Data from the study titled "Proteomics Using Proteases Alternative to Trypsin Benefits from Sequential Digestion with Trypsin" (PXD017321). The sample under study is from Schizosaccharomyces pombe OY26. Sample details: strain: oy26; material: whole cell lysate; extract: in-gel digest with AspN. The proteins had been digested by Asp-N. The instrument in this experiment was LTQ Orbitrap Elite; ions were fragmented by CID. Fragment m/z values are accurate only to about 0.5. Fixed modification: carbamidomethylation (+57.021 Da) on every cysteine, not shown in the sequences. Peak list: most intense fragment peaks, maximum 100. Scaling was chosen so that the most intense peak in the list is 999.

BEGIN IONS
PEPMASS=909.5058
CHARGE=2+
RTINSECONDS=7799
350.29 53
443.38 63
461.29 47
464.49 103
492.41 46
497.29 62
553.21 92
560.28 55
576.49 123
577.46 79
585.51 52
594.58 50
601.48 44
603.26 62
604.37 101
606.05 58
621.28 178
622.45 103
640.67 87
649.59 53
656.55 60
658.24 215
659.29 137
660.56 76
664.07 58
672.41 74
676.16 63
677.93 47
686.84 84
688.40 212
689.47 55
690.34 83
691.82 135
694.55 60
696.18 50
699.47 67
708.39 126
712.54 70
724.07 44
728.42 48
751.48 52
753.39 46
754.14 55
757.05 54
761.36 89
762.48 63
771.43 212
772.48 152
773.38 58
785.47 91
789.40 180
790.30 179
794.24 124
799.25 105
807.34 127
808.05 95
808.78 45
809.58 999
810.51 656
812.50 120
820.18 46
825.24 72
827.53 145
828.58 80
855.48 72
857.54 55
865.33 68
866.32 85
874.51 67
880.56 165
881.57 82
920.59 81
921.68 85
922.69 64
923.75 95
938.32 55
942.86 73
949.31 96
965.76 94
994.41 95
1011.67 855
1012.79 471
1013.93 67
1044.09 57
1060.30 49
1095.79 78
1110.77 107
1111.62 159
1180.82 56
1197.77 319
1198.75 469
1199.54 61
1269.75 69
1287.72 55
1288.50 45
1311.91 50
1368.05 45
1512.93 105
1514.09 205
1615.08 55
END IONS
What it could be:
1. DFSTGISVIPIRLLTDA - 0.99
PTMs: none
Elemental formula: C82H136N20O26
Theoretical neutral mass: 1816.9935 Da
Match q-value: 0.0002
Organism: Schizosaccharomyces pombe
Interpreted peaks:
ion	m/z
y9+	1011.67
y9+ isotope	1012.79
y11+	1197.77
y6+	688.40
b8-H2O+	789.40
b6+	621.28
y8-H2O+	880.56
b8+	807.34
b7+	708.39
y10+	1110.77
b14+	1512.93
b7-H2O+	690.34
b9+	920.59
b12-NH3+	1269.75
b6-H2O+	603.26
y11-NH3+	1180.82
y6+ isotope	689.47
b3+	350.29